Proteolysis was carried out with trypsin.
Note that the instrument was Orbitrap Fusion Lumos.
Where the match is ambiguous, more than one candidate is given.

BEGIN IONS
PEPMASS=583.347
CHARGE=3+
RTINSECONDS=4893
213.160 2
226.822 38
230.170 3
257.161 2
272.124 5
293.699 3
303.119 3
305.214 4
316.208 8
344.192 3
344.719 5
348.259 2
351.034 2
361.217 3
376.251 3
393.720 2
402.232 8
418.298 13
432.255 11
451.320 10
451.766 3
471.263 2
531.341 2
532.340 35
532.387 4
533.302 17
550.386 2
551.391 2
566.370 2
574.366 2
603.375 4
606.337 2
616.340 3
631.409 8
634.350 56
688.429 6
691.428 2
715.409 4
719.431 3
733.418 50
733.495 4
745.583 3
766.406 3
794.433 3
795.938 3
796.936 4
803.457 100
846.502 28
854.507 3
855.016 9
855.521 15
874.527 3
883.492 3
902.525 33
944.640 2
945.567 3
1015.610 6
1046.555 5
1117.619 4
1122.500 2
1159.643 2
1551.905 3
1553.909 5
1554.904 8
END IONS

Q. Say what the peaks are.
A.
y3	361.217
y4	432.255
y5	533.302
y6	634.350
y7	733.418
y8	846.502
y9	945.567
y11	1117.619
b1	418.298
b2	532.340
b3	631.409
b4	688.429
b5	803.457
b6	902.525
b7	1015.610
y2-NH3	257.161
y3-NH3	344.192
y6-H2O	616.340
y7-H2O	715.409
a6	874.527
internal VL	213.160
internal VGD	272.124
cleaved tag	305.214

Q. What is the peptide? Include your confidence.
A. (+304.21)-INVGDVLVTTASVR
Reliability: 0.99

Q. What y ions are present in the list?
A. y3, y4, y5, y6, y7, y8, y9 and y11.

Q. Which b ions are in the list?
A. b1, b2, b3, b4, b5, b6 and b7.

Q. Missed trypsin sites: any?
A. Count: 0.

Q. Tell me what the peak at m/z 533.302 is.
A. The peak at m/z 533.302 is the ion y5, which here means the last 5 residues (TASVR), charge 1+.